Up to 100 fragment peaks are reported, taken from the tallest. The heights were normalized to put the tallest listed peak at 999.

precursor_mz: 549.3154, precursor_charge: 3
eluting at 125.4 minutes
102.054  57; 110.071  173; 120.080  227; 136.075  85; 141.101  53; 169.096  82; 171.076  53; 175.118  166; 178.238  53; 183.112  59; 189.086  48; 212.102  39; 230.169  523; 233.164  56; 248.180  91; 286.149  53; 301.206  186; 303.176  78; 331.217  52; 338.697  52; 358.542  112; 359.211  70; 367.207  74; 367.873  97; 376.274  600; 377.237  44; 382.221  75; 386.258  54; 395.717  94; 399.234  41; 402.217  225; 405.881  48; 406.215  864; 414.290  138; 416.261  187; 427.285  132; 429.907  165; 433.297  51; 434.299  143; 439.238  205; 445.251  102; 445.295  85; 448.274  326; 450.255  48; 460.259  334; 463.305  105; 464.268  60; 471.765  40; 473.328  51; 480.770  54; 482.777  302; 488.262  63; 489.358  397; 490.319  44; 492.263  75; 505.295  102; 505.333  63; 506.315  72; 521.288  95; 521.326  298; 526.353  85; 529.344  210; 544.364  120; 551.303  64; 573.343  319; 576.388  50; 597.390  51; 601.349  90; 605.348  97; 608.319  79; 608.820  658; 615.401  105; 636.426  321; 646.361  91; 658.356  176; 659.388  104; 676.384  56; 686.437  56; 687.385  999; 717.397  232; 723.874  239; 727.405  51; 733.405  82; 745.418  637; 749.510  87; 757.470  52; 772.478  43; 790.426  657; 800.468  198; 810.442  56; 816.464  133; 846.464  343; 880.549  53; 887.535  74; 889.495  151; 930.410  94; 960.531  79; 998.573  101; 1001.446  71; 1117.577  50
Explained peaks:
102.054  immonium E
175.118  y1
230.169  intact tag
286.149  y2-NH3
303.176  y2
331.217  a1
359.211  b1
399.234  y3-NH3
416.261  y3
460.259  b2
471.765  y8-NH3 2+
529.344  y4
573.343  b3
659.388  a4
687.385  b4
727.405  y6-H2O
745.418  y6
772.478  a5
800.468  b5
846.464  y7
Shortlist:
* [+229.1629]-ETLNLTSELLQR - 99%
Modified residues: a TMT 6/10/11-plex tag on the N-terminus | Calculated mass: 1644.9249 Da | Matched intensity: 29% | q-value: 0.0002 | Organism: Felis catus | Neutral mass: 1644.924 Da

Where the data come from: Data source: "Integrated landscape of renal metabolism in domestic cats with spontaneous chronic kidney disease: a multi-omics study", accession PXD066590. Sample origin: Felis catus. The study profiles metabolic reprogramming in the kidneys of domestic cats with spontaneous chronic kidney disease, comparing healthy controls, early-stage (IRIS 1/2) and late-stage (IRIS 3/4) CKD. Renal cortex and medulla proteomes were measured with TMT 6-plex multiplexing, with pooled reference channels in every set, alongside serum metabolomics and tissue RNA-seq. The sample: material: kidney cortex. Proteins were digested with trypsin. The data come from Orbitrap Fusion Lumos.